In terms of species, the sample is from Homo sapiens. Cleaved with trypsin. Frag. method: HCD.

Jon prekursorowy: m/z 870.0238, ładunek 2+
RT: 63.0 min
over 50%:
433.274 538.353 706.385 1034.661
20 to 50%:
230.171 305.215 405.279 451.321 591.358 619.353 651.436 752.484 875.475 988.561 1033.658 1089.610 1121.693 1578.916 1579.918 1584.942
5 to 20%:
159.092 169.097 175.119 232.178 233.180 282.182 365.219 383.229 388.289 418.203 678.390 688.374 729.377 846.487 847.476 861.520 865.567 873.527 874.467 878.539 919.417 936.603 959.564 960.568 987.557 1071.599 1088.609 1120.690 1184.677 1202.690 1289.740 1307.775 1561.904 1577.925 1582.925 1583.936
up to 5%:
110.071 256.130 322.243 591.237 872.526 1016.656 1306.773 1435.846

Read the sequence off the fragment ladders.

A neutral mass of 1738.033 Da follows from the precursor at m/z 870.0238 with charge 2+.

y fragments, read from the C-terminus, starting with one water and one proton (19.018):
y1 451.321: +432.303 = K(+304.21)
y2 538.353: +87.032 = S
y3 651.436: +113.083 = L/I
y4 752.484: +101.048 = T
y5 865.567: +113.083 = L/I
y6 936.603: +71.036 = A
y7 1033.658: +97.055 = P
y8 1120.690: +87.032 = S
y9 1306.773: +186.083 = W
MH+ - last y ion: 432.27 = Q with the terminal +304.21

b series from the N-terminal end, starting value H+ (1.007):
b1 433.274: +432.267 = Q with the terminal +304.21
b2 619.353: +186.079 = W
b3 706.385: +87.032 = S
b5 874.467: +168.082 = a gap, perhaps A + P
b6 987.557: +113.090 = L/I
b7 1088.609: +101.052 = T
Step from the final b ion to the whole peptide (MH+ - H2O): 632.42 = a gap (residues unknown)

The peptide that matches is (tmtpro)-QWSPALTISK(tmtpro), with a calculated mass of 1738.027 Da. The steps do not tell L from I, so the letters chosen there are not shown by the ladders.

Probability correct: 99%
Marked peaks:
| m/z | ion |
|---|---|
| 451.321 | y1 |
| 538.353 | y2 |
| 651.436 | y3 |
| 752.484 | y4 |
| 865.567 | y5 |
| 936.603 | y6 |
| 1033.658 | y7 |
| 1120.690 | y8 |
| 1306.773 | y9 |
| 433.274 | b1 |
| 619.353 | b2 |
| 706.385 | b3 |
| 874.467 | b5 |
| 987.557 | b6 |
| 1088.609 | b7 |
| 1289.740 | y9-NH3 |
| 688.374 | b3-H2O |
| 405.279 | a1 |
| 591.358 | a2 |
| 678.390 | a3 |
| 959.564 | a6 |
| 169.097 | int PA |
| 256.130 | int SPA |
| 282.182 | int PAL |
| 383.229 | int PALT |
| 159.092 | immonium W |
| 305.215 | cleaved tag |